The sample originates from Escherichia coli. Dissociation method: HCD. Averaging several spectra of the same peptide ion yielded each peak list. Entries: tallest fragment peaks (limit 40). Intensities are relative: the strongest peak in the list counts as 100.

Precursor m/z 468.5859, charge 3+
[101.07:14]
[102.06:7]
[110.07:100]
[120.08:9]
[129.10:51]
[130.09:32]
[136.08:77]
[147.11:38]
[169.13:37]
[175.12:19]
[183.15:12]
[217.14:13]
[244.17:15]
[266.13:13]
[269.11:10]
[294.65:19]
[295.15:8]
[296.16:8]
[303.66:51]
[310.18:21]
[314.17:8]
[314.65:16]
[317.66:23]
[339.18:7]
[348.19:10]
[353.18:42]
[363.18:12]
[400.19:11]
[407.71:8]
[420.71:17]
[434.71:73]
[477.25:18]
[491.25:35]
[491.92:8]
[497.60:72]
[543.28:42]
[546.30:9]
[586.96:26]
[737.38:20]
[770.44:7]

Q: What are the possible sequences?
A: ERNPHAYIIYK
P(correct): 0.99

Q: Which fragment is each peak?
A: 102.06 a1; 110.07 imm(H); 129.10 y1-18; 130.09 y1-17; 136.08 imm(Y); 147.11 y1; 310.18 y2; 317.66 b5^2; 348.19 int. AYI; 353.18 b6^2; 400.19 b3; 434.71 b7^2; 491.25 b8^2; 770.44 y6

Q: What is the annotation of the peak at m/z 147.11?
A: The ion y1 accounts for m/z 147.11: the last residue (K), charge 1+.

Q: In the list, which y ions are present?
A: y1, y2 and y6.

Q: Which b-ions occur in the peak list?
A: b3, b5, b6, b7 and b8.